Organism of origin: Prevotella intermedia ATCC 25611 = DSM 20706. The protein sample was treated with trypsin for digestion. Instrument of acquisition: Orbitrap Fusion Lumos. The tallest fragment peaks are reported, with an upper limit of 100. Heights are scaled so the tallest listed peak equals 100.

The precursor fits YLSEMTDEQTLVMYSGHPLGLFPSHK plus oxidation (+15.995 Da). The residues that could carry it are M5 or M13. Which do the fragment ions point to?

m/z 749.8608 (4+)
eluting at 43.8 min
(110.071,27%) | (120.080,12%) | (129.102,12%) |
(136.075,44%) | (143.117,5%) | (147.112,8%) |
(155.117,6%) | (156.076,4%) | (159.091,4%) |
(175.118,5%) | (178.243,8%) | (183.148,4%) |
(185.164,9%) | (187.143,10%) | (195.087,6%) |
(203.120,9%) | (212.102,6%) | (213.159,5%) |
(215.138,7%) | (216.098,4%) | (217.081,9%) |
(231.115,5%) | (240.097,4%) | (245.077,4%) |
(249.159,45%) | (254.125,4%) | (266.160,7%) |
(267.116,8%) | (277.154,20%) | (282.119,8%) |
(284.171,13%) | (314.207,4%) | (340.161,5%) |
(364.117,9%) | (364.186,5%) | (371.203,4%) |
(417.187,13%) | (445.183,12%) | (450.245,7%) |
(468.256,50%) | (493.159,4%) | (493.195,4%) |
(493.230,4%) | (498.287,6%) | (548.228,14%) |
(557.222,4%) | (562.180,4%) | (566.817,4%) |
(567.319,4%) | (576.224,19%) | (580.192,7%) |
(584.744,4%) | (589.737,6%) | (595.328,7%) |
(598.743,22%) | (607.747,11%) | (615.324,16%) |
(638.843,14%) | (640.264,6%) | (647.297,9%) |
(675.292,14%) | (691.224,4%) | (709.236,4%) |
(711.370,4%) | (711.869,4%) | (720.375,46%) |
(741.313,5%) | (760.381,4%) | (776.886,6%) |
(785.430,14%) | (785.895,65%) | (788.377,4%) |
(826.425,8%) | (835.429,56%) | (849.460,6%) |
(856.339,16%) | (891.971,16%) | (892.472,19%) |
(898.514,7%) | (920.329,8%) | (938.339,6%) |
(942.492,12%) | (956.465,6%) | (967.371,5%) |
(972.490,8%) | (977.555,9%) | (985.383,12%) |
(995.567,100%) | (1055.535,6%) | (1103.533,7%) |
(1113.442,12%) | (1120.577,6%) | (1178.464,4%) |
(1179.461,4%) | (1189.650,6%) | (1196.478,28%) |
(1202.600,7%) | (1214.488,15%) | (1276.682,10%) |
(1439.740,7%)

There is a fit between y14++ at 785.895, y15++ at 835.429 and b7 at 856.339 and M5, and none between y14++ at 785.895, y15++ at 835.429 and b7 at 856.339 and M13. The site is M5: YLSEM(+15.99)TDEQTLVMYSGHPLGLFPSHK.

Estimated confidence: almost certain
Annotation: 147.11 -> y1; 284.17 -> y2; 371.20 -> y3; 468.26 -> y4; 615.32 -> y5; 785.43 -> y7; 898.51 -> y8; 995.57 -> y9; 498.29 -> y9++; 566.82 -> y10++; 1189.65 -> y11; 595.33 -> y11++; 1276.68 -> y12; 638.84 -> y12++; 1439.74 -> y13; 720.38 -> y13++; 785.90 -> y14++; 835.43 -> y15++; 891.97 -> y16++; 942.49 -> y17++; 277.15 -> b2; 364.19 -> b3; 493.23 -> b4; 640.26 -> b5; 741.31 -> b6; 856.34 -> b7; 985.38 -> b8; 1113.44 -> b9; 1214.49 -> b10; 129.10 -> y1-H2O; 266.16 -> y2-H2O; 450.25 -> y4-H2O; 977.56 -> y9-H2O; 711.87 -> y13-NH3++; 776.89 -> y14-H2O++; 826.43 -> y15-H2O++; 967.37 -> b8-H2O; 1196.48 -> b10-H2O; 249.16 -> a2; 185.16 -> internal-LV-CO; 187.14 -> internal-TL-CO; 195.09 -> internal-GH; 203.12 -> internal-VM-CO; 213.16 -> internal-LV; 215.14 -> internal-TL; 217.08 -> internal-SE; 231.12 -> internal-VM; 245.08 -> internal-DE; 282.12 -> internal-SGH; 314.21 -> internal-TLV; 364.12 -> internal-SEM(+15.99); 445.18 -> internal-YSGH; 493.16 -> internal-EM(+15.99)TD; 110.07 -> imm H; 120.08 -> imm F; 136.08 -> imm Y; 567.32 -> y10++ 13C; 892.47 -> y16++ 13C